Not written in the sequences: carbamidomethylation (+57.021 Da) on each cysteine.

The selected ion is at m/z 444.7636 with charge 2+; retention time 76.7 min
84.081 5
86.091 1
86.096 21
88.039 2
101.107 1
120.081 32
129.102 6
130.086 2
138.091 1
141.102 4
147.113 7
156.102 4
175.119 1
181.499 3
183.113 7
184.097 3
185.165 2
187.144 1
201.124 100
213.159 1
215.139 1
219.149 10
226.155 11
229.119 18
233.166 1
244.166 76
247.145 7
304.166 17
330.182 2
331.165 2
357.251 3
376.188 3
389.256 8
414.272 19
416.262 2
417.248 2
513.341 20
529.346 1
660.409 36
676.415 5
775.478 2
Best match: DLFVGLPK
How sure: confident, 99%
Mods: none | Error: +1.1 ppm | Intensity explained: 89% | Bonds covered: 6 of 7 | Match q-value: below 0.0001 | Protein: Transmembrane protein (TGME49_200360, S8F0Q6) | Protein's organism: Toxoplasma gondii
Matched peaks: {"a2": 201.124, "y2": 244.166, "y6": 660.409, "imm F": 120.081, "imm L/I": 86.096, "y5": 513.341, "y4": 414.272, "b2": 229.119, "internal FVG": 304.166, "y2-H2O": 226.155, "internal FV-CO": 219.149, "internal FV": 247.145, "y1": 147.113, "y1-H2O": 129.102, "imm K-NH3": 84.081, "b3": 376.188, "y3": 357.251, "a1": 88.039, "internal LFVG": 417.248, "y1-NH3": 130.086, "imm K": 101.107}

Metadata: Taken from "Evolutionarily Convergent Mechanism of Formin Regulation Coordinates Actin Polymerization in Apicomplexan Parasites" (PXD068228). Taxon: Toxoplasma gondii ME49. Sample conditions: strain: ME49; extract: in-gel tryptic digest. The digest was prepared with trypsin. Instrument for these spectra: Orbitrap Eclipse.